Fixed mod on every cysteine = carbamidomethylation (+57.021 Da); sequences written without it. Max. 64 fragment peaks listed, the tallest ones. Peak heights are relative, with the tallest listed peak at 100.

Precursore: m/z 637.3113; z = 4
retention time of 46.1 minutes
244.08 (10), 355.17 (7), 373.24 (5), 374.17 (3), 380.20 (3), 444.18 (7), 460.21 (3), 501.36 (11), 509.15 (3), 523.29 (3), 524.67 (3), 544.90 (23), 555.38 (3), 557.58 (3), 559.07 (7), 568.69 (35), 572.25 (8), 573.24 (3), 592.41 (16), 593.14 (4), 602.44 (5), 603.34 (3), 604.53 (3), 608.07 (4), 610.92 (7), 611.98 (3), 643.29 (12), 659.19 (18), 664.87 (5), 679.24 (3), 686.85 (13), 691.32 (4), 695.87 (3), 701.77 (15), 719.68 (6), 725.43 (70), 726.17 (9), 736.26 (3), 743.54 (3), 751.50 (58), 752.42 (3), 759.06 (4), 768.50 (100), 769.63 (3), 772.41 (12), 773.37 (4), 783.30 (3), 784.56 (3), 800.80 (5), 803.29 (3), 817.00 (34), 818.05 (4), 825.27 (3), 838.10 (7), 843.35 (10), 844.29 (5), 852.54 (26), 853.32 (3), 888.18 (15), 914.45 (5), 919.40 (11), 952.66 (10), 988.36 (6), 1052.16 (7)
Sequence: RPRPHDEELEIEMAAEAQAEPK
Estimated probability: 99%
Formula: C107H172N32O38S | Precursor mass error: -2.7 ppm | Backbone bonds with an ion: 11 of 21 | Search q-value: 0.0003 | From protein: Microtubule-associated protein 2 (Map2, P20357) | Organism: Mus musculus | Observed mass: 2545.216 Da | Order not shown by the fragments: R1-E8, L9-I11, P21-K22
Identified fragments: {"244.08": "y(2)", "355.17": "y(3)-H2O", "373.24": "y(3)", "444.18": "y(4)", "501.36": "b(12)+++", "509.15": "b(8)++", "544.90": "b(13)+++", "568.69": "b(14)+++", "572.25": "y(5)", "573.24": "y(5) iso1", "592.41": "b(15)+++", "643.29": "y(6)", "659.19": "b(17)+++", "686.85": "b(11)++", "701.77": "b(18)+++", "725.43": "b(19)+++", "751.50": "b(12)++", "768.50": "b(20)+++", "772.41": "y(7)", "773.37": "y(7) iso1", "817.00": "b(13)++", "843.35": "y(8)", "844.29": "y(8) iso1", "852.54": "b(14)++", "888.18": "b(15)++", "914.45": "y(9)", "952.66": "b(16)++"}

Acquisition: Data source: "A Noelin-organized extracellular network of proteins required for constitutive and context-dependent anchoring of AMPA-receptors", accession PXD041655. Species listed for the study: Mus musculus and Rattus norvegicus. Conditions of this sample: method: Orbitrap Elite, nanoLC-MS/MS, CID top-10, positive; genotype: Noelin-1/2/3 triple knockout; treatment: affinity purification with anti-GluA1-4 antibody mix. Digestion of the proteins employed trypsin. Peptide fragmentation: CID. The fragment scans are low resolution (about ±0.5 m/z).